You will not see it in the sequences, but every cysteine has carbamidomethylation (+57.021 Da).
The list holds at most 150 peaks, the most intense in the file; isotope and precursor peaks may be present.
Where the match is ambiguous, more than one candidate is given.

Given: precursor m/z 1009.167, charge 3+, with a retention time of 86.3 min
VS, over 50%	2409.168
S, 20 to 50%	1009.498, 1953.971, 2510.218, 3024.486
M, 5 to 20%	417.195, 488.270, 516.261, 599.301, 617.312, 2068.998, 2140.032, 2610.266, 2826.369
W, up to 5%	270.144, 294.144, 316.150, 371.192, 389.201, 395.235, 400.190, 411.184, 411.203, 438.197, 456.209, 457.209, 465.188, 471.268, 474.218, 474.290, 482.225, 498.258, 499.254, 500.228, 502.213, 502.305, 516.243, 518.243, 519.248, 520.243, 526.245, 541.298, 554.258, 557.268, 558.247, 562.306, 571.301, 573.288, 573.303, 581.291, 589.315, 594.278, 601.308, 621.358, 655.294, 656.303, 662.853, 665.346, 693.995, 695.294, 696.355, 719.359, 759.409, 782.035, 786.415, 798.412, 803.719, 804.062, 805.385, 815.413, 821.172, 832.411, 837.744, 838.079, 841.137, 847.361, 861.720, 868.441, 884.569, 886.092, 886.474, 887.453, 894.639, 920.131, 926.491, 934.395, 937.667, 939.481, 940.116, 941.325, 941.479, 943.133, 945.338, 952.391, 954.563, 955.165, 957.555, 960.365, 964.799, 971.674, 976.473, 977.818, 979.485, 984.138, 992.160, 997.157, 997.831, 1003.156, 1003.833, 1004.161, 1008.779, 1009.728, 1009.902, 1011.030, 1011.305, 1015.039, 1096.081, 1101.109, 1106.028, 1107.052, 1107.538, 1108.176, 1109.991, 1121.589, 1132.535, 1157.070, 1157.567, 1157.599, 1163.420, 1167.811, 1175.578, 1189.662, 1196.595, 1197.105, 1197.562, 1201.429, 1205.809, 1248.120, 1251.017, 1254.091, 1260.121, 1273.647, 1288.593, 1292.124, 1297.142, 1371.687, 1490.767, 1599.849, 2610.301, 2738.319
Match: VTSEVTPTAADPPCITYTYLSHFDIVK
How sure: fairly high, 90%
Calculated mass: 3024.4790 Da | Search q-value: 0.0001 | Precursor neutral mass: 3024.479 Da | Stretches of unproven order: V1-S3, P7-T8, P12-T18, Y19-H22, D24-K27
Marked peaks: 270.144: b3-H2O | 316.150: int SEV | 371.192: int TPTA | 389.201: a4 | 417.195: b4 | 456.209: int PTAAD | 457.209: int PTAAD iso1 | 474.290: y4 | 488.270: a5 | 498.258: b5-H2O | 516.261: b5 | 589.315: a6 | 599.301: b6-H2O | 617.312: b6 | 621.358: y5 | 696.355: b7-H2O | 815.413: b8 | 868.441: b9-H2O | 939.481: b10-H2O | 1003.156: parent-H2O(3+) | 1106.028: y19(2+) | 1121.589: y9 | 1953.971: y16 | 2068.998: y17 | 2140.032: y18 | 2409.168: y21 | 2510.218: y22 | 2738.319: y24

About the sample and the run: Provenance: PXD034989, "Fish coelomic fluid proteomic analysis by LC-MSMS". Cleaved with trypsin. The measurements were made on timsTOF Pro.